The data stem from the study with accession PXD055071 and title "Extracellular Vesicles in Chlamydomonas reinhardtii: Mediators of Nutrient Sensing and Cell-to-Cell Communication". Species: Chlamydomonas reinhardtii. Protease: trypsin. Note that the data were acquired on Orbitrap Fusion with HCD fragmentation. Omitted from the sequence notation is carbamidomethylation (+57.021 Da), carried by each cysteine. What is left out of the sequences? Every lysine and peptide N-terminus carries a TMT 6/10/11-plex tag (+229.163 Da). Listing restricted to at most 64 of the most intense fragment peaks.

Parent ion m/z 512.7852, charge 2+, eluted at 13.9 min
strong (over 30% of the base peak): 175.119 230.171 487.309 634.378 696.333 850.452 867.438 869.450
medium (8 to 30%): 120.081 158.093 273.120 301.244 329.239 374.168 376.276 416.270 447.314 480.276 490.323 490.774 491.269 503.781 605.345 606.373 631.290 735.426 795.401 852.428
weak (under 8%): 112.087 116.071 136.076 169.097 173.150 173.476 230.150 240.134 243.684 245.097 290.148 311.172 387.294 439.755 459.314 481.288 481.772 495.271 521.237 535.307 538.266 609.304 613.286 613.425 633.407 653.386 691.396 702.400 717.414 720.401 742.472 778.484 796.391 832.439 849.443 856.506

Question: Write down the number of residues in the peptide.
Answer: 7 residues long.

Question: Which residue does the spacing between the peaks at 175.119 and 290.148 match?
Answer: Delta = 115.029; match: aspartate (D) (residue mass 115.027).

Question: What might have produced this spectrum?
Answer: VSAFTDR
Assignment confidence: confident, 99%

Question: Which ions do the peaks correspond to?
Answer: 175.119 = y1; 850.452 = b6; 696.333 = y6; 634.378 = b4; 230.171 = intact tag; 487.309 = b3; 329.239 = b1; 735.426 = b5; 301.244 = a1; 503.781 = parent-H2O++; 273.120 = y2-NH3; 158.093 = y1-NH3; 416.270 = b2; 120.081 = immonium F; 374.168 = y3-NH3; 609.304 = y5; 112.087 = immonium R-NH3; 538.266 = y4; 717.414 = b5-H2O; 832.439 = b6-H2O; 521.237 = y4-NH3; 459.314 = a3; 290.148 = y2

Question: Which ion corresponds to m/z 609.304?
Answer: Peak at m/z 609.304, assigned y5: the last 5 residues (AFTDR), charge 1+.

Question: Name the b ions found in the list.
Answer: b1, b2, b3, b4, b5 and b6.